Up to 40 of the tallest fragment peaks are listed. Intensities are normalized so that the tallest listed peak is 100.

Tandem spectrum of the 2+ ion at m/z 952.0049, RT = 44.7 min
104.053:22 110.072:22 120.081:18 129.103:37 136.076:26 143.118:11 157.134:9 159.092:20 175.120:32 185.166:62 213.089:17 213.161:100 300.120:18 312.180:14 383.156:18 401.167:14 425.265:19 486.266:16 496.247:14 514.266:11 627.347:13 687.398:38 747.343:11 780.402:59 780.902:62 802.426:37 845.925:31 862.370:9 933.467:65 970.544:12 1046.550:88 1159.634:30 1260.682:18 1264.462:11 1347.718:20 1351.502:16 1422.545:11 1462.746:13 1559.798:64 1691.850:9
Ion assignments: 104.053 (immonium M) | 110.072 (immonium H) | 136.076 (immonium Y) | 175.120 (y1) | 185.166 (a2) | 213.089 (internal-PD) | 213.161 (b2) | 300.120 (internal-PDS) | 312.180 (y2) | 401.167 (internal-PDST) | 425.265 (y3) | 687.398 (y5) | 780.402 (y13++) | 780.902 (y13++ isotope) | 802.426 (y6) | 845.925 (y14++) | 933.467 (y7) | 1046.550 (y8) | 1159.634 (y9) | 1260.682 (y10) | 1347.718 (y11) | 1462.746 (y12) | 1559.798 (y13)
Sequence: VIMPDSTILMDYVLHR
ID confidence: very high
Lower-ranked matches: nothing close
PTMs: none
Monoisotopic mass: 1901.9743 Da
Precursor error: +11.0 ppm
Source protein: Adenylosuccinate lyase (purB, Q727B3)
Taxon: Nitratidesulfovibrio vulgaris
Residues the ladder does not order: V1-I2, Y12-V13

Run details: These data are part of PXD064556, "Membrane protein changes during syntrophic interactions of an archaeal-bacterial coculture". Species in the dataset: Nitratidesulfovibrio vulgaris str. Hildenborough and Methanococcus maripaludis S2. Protease: trypsin. Instrument used: Orbitrap Exploris 480. Fragmentation used: HCD.